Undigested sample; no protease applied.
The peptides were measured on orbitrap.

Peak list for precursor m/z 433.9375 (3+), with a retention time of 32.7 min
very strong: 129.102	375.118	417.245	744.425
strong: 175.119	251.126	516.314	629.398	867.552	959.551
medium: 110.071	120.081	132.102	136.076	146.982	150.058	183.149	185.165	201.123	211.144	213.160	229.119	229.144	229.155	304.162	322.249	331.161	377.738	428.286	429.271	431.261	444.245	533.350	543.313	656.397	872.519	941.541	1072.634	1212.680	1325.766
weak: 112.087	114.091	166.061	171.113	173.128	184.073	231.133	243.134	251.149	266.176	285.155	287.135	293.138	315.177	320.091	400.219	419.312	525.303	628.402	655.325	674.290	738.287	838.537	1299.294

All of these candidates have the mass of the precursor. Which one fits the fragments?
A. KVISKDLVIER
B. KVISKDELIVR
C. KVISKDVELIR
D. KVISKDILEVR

A; KVISKDLVIER. Matched b and y fragment ions: 10 for A, 7 for B, 7 for C and 8 for D.

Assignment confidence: confident
Annotation: 112.09 is imm(R-NH3), 175.12 is y1, 211.14 is b2-NH3, 287.14 is y2-NH3, 304.16 is y2, 331.16 is int(SKD), 400.22 is y3-NH3, 417.25 is y3, 428.29 is b4, 444.25 is int(ISKD), 516.31 is y4, 629.40 is y5, 744.43 is y6, 872.52 is y7, 941.54 is y8-H2O, 959.55 is y8, 1072.63 is y9